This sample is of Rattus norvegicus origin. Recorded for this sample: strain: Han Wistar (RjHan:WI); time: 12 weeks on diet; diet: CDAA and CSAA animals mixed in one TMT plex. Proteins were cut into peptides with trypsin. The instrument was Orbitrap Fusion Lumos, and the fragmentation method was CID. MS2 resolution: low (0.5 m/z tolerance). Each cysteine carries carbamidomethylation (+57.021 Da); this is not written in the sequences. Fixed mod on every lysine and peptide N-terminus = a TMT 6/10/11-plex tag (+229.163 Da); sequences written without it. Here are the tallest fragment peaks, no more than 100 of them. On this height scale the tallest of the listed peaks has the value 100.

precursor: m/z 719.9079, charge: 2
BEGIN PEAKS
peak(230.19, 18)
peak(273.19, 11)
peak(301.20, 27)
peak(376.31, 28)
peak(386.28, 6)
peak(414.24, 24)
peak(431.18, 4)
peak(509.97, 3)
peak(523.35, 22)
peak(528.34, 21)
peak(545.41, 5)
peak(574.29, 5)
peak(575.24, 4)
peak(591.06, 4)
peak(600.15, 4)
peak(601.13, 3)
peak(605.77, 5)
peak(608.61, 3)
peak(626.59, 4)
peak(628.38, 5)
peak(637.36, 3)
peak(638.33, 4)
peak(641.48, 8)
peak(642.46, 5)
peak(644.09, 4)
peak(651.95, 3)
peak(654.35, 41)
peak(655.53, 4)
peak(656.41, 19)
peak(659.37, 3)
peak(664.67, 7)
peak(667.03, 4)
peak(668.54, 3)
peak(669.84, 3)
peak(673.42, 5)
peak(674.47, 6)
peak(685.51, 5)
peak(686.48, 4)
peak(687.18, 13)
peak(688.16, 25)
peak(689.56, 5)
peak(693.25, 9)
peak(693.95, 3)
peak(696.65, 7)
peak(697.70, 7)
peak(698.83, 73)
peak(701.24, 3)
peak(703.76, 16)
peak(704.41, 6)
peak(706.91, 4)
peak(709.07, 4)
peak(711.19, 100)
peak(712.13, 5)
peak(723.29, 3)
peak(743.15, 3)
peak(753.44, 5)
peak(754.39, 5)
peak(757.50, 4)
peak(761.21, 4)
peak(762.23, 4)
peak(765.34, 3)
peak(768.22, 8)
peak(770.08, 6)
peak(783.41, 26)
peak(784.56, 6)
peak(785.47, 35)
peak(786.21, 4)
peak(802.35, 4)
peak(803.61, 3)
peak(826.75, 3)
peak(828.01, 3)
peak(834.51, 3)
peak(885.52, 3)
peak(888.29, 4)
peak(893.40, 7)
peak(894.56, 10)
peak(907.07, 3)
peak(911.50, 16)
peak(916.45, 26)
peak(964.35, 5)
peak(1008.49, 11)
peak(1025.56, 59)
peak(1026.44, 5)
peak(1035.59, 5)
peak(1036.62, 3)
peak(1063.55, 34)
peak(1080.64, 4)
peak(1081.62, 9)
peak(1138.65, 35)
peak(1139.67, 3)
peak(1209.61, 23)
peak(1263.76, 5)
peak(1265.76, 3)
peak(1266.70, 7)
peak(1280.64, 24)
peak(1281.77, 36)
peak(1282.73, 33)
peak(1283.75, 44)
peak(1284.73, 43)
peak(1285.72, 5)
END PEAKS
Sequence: AINQEMFK (confidence 99%)
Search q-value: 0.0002; Protein match: Glycine N-acyltransferase (Glyat, Q5PQT3); Taxon: Rattus norvegicus; Observed mass: 1437.801 Da; Order not shown by the fragments: none
Assignments: y(1) 376.31; y(2) 523.35; y(3) 654.35; y(4) 783.41; y(5) 911.50; y(6) 1025.56; y(7) 1138.65; b(1) 301.20; b(2) 414.24; b(3) 528.34; b(4) 656.41; b(5) 785.47; b(6) 916.45; b(7) 1063.55; y(3)-NH3 637.36; y(4)-H2O 765.34; y(5)-H2O 893.40; y(5)-NH3 894.56; y(6)-NH3 1008.49; b(4)-H2O 638.33; a(1) 273.19; a(2) 386.28; a(4) 628.38; a(7) 1035.59; p-H2O(2+) 711.19; y(3)+i 655.53; y(4)+i 784.56; y(6)+i 1026.44; y(7)+i 1139.67